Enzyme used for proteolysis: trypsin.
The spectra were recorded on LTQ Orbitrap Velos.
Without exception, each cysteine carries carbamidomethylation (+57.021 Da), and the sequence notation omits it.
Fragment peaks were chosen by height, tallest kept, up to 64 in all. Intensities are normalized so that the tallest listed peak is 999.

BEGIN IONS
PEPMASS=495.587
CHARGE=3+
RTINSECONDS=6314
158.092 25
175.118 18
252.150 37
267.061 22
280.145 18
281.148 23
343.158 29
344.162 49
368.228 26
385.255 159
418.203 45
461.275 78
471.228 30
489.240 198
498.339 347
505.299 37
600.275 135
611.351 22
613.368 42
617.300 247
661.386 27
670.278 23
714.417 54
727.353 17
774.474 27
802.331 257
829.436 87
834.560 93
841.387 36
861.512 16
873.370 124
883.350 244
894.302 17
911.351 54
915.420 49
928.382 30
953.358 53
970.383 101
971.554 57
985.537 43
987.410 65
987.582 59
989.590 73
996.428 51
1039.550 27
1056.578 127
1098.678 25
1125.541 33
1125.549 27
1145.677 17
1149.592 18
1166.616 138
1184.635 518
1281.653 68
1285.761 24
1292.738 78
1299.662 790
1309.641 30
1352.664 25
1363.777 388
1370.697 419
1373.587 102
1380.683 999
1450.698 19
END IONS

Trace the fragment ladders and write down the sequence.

A neutral mass of 1483.739 Da follows from the precursor at m/z 495.587 with charge 3+.

The y ladder begins at 19.018 (water plus a proton) and is read from the C-terminus:
y1 175.118: +156.100 = R
y3 385.255: +210.137 = a gap that fits L/I + P (order open)
y4 498.339: +113.084 = L/I
y5 613.368: +115.029 = D
y6 714.417: +101.049 = T
y7 829.436: +115.019 = D
y8 985.537: +156.101 = R
y9 1056.578: +71.041 = A
y10 1184.635: +128.057 = Q
y11 1299.662: +115.027 = D
y12 1370.697: +71.035 = A
The gap from the last y ion to the whole peptide (MH+) is 114.05, which corresponds to N

Putting the steps together: NADQARDTDL<210.137>R. This is not a full sequence. I and L are not distinguished.

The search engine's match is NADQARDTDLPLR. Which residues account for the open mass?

- PL: calculated 210.137, observed 210.137
Total: 1483.738 Da calculated, 1483.739 Da from the precursor.

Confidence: 99%
Fragment ions: 175.118 is y1 | 385.255 is y3 | 498.339 is y4 | 613.368 is y5 | 714.417 is y6 | 829.436 is y7 | 985.537 is y8 | 1056.578 is y9 | 1184.635 is y10 | 1299.662 is y11 | 1370.697 is y12 | 987.410 is b9 | 368.228 is y3-NH3 | 1039.550 is y9-NH3 | 1166.616 is y10-H2O | 1281.653 is y11-H2O | 970.383 is b9-NH3 | 158.092 is a2 | 471.228 is int DQAR